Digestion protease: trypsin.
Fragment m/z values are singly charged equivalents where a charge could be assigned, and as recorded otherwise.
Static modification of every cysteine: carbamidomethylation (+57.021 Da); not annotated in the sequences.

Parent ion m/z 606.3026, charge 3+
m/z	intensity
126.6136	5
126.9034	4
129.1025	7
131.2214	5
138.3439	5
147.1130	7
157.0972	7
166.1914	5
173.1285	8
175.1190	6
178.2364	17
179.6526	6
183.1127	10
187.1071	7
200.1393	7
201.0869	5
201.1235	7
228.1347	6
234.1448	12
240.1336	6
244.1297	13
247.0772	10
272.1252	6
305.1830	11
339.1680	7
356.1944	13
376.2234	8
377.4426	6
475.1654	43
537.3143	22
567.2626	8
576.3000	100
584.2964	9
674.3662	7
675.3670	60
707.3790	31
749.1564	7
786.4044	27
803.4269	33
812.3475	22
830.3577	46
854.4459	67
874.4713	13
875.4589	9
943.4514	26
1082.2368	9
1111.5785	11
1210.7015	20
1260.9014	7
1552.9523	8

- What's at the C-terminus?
  The residue is lysine (K).

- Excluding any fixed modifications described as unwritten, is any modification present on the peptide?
  Modifications to report: none.

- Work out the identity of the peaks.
  129.1025 (y1-H2O), 147.1130 (y1), 200.1393 (a2), 201.0869 (AE internal), 228.1347 (b2), 234.1448 (y2), 244.1297 (y5-H2O++), 247.0772 (MD internal), 272.1252 (AEA internal), 305.1830 (y3), 339.1680 (b3-NH3), 356.1944 (b3), 376.2234 (y4), 567.2626 (b5-NH3), 576.3000 (y6), 584.2964 (b5), 675.3670 (y7), 786.4044 (y8-NH3), 803.4269 (y8), 812.3475 (b7-H2O), 830.3577 (b7), 874.4713 (y9), 943.4514 (b8)

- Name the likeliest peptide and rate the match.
  QVQPMMDLAQVAEAASK (99%)